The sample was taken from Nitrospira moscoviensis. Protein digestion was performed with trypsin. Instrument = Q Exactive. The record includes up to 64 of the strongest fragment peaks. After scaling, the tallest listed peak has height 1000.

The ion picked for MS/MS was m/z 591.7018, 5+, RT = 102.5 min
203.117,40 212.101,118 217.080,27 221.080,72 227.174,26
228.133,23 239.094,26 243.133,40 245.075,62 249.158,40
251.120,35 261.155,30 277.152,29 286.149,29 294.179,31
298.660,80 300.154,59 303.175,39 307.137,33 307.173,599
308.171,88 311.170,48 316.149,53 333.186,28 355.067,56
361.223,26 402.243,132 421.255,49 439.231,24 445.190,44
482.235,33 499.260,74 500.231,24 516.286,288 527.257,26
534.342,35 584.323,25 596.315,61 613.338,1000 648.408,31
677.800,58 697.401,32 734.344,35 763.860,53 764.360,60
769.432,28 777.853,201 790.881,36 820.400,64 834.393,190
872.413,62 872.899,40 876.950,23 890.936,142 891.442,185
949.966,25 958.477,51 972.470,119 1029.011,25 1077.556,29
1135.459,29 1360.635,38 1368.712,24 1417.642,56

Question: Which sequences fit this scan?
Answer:
#1 SIDEMKDADELIGHILYLEGVPNVQR - firm, 99%

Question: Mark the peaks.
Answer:
m/z 212.101: int PN
m/z 217.080: int DE-28
m/z 227.174: int LI
m/z 228.133: int VQ
m/z 243.133: int EL
m/z 245.075: int DE
m/z 249.158: int LY-28
m/z 277.152: int LY
m/z 286.149: y2-17
m/z 298.660: y5-17^2
m/z 300.154: int LEG
m/z 303.175: y2
m/z 307.173: y5^2
m/z 308.171: int IGH
m/z 311.170: int VPN
m/z 316.149: b3
m/z 402.243: y3
m/z 421.255: int LIGH
m/z 439.231: int PNVQ
m/z 445.190: b4
m/z 499.260: y4-17
m/z 516.286: y4
m/z 596.315: y5-17
m/z 613.338: y5
m/z 769.432: y7
m/z 777.853: b14^2
m/z 834.393: b15^2
m/z 890.936: b16^2
m/z 891.442: b16^2 13C
m/z 972.470: b17^2
m/z 1029.011: b18^2
m/z 1417.642: b13

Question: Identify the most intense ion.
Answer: m/z 613.338, ion y5, the last 5 residues (PNVQR), charge 1+.

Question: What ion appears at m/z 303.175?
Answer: m/z 303.175 = y2; the last 2 residues (QR), charge 1+.